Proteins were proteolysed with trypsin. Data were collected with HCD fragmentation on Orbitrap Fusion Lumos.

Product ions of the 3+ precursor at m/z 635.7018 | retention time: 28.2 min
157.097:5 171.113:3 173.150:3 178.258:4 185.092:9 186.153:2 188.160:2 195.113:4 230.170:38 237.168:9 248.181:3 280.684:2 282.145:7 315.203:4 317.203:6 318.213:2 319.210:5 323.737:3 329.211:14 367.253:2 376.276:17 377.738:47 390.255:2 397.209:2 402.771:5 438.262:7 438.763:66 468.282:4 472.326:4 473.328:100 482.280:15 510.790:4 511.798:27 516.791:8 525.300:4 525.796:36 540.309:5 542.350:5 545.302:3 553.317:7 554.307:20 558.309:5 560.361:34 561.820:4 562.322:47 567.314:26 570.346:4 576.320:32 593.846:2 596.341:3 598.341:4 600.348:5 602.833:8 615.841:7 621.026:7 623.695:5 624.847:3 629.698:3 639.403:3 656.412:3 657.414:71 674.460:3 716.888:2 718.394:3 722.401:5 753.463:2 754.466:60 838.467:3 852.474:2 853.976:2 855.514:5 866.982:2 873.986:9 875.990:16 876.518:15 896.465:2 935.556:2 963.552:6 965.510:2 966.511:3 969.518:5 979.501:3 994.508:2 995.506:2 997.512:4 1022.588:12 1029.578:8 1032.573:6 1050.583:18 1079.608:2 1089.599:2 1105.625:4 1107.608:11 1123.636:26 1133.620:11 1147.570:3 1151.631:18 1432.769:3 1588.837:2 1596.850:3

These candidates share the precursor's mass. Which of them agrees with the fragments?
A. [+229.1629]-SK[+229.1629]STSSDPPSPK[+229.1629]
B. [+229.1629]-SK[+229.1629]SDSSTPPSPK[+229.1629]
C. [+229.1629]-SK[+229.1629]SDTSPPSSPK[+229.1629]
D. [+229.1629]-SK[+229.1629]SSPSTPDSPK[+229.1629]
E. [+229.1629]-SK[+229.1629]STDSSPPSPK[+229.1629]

Option B. Compare the matched b and y ions: 16 for A, 24 for B, 12 for C, 9 for D and 16 for E.

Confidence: very strong
Annotation:
* 157.097 = int. PS-28
* 185.092 = int. PS
* 195.113 = int. PP
* 230.170 = cleaved tag
* 237.168 = y2^2
* 280.684 = y3^2
* 282.145 = int. PPS
* 317.203 = b1
* 329.211 = y4^2
* 376.276 = y1
* 377.738 = y5^2
* 438.763 = b4^2
* 473.328 = y2
* 482.280 = b5^2
* 516.791 = b6-18^2
* 525.796 = b6^2
* 542.350 = y3-18
* 560.361 = y3
* 567.314 = b7-18^2
* 576.320 = b7^2
* 615.841 = b8-18^2
* 624.847 = b8^2
* 629.698 = precursor-18^3
* 639.403 = y4-18
* 657.414 = y4
* 674.460 = b2
* 716.888 = b10^2
* 754.466 = y5
* 855.514 = y6
* 876.518 = b4
* 935.556 = a5
* 963.552 = b5
* 1022.588 = a6
* 1029.578 = y8
* 1032.573 = b6-18
* 1050.583 = b6
* 1123.636 = a7
* 1133.620 = b7-18
* 1151.631 = b7
* 1432.769 = b10